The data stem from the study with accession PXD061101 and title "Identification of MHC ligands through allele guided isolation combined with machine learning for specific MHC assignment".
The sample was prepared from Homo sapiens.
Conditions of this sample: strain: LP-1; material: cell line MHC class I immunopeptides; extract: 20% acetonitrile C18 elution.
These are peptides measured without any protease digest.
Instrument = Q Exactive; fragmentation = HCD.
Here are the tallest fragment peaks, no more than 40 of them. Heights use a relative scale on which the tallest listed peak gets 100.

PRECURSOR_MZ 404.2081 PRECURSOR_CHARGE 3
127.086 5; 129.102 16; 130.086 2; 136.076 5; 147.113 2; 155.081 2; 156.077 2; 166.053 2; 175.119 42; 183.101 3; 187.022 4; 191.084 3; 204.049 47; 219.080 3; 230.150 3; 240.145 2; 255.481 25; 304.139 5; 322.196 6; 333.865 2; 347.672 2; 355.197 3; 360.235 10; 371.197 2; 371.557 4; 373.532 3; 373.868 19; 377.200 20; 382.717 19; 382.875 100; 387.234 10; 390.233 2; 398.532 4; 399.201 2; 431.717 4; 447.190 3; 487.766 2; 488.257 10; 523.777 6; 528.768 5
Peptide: M[Oxidation]ALDRRNYR - probable, 90%
Elemental formula: C49H83N19O15S
Monoisotopic mass: 1209.6037 Da
Bond coverage: 4 of 8
Protein's organism: Homo sapiens
Precursor neutral mass: 1209.602 Da
Residues whose order the peaks leave open: L3-D4, R5-Y8
Matched peaks: 136.076 [imm Y], 155.081 [b2-CH4SO+], 175.119 [y1+], 191.084 [a2+], 219.080 [b2+], 355.197 [y8+++], 371.197 [b6-H2O++], 382.717 [y5++], 382.875 [parent-CH4SO+++], 398.532 [parent-NH3+++], 431.717 [y6-NH3++], 447.190 [b4+], 487.766 [y7-H2O++], 488.257 [y7-NH3++], 523.777 [y8-NH3++]